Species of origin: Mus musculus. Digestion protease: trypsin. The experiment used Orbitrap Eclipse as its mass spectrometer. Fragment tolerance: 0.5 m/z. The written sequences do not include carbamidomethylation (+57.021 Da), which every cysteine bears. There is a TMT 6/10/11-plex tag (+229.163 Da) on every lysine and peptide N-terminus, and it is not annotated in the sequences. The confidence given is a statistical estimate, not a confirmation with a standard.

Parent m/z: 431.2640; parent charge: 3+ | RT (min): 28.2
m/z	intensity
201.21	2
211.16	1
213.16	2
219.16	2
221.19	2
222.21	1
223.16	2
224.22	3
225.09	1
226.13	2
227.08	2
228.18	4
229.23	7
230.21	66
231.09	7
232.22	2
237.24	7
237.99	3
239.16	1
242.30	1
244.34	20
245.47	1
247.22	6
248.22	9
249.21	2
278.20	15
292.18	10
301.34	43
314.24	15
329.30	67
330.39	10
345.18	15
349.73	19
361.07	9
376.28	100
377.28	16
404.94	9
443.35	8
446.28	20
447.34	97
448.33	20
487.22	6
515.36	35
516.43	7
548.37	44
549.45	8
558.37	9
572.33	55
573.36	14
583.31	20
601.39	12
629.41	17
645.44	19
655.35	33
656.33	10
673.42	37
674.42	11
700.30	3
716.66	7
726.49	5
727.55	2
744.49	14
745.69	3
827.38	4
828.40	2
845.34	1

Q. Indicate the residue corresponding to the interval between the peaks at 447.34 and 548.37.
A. Spacing 101.03 -> threonine (T), residue mass 101.05.

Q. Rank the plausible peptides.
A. VWGTATAK, confident

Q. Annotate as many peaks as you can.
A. 224.22 -> y2(2+), 301.34 -> a1, 329.30 -> b1, 361.07 -> y5(2+), 376.28 -> y1, 377.28 -> y1 13C, 447.34 -> y2, 448.33 -> y2 13C, 515.36 -> b2, 516.43 -> b2 13C, 548.37 -> y3, 549.45 -> y3 13C, 572.33 -> b3, 573.36 -> b3 13C, 601.39 -> y4-H2O, 673.42 -> b4, 674.42 -> b4 13C, 726.49 -> b5-H2O, 727.55 -> b5-H2O 13C, 744.49 -> b5

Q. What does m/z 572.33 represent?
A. At m/z 572.33: b3, corresponding to the first 3 residues (VWG), charge 1+.

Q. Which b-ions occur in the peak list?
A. b1, b2, b3, b4 and b5.

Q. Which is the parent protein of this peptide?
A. Bifunctional 3'-phosphoadenosine 5'-phosphosulfate synthase 2 (Papss2, O88428), residues 351 to 358 (not unique: other genes encoding it, 1).

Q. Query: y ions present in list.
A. y1, y2, y3 and y5.